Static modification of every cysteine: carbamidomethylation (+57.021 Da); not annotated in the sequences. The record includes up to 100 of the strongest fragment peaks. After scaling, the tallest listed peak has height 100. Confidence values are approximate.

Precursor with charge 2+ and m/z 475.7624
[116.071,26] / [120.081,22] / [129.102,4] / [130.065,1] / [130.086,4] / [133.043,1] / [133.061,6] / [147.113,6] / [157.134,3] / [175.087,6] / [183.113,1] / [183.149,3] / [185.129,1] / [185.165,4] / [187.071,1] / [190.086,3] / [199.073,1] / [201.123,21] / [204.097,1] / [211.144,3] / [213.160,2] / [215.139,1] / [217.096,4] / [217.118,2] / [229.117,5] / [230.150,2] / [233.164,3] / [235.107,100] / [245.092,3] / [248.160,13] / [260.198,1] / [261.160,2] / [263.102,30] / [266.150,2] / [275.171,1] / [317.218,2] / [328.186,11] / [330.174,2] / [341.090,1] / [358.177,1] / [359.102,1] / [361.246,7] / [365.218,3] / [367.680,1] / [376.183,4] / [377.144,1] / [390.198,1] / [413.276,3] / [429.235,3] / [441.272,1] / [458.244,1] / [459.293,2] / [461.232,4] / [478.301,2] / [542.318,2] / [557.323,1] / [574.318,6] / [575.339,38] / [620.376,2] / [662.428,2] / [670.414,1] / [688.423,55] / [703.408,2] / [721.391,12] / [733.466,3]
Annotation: 147.113 = y1+; 248.160 = y2+; 361.246 = y3+; 575.339 = y5+; 688.423 = y6+; 263.102 = b2+; 376.183 = b3+; 129.102 = y1-H2O+; 130.086 = y1-NH3+; 230.150 = y2-H2O+; 557.323 = y5-H2O+; 670.414 = y6-H2O+; 245.092 = b2-H2O+; 358.177 = b3-H2O+; 235.107 = a2+; 185.165 = internal LV-CO; 201.123 = internal DI-CO; 213.160 = internal LV; 215.139 = internal IT; 229.117 = internal DI; 233.164 = internal FL-CO; 261.160 = internal FL; 328.186 = internal LVD; 429.235 = internal VDIT; 441.272 = internal LVDI; 120.081 = imm(F)
Proposed sequence: DFLVDITK (confidence 98%)
Chemical formula: C44H71N9O14
Matched intensity: 74%
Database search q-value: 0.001
Order not shown by the fragments: D1-F2, V4-D5

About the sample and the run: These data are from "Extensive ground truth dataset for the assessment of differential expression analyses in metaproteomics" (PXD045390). Digest: trypsin. The mass spectrometer used was Orbitrap Exploris 480, with HCD as the fragmentation method.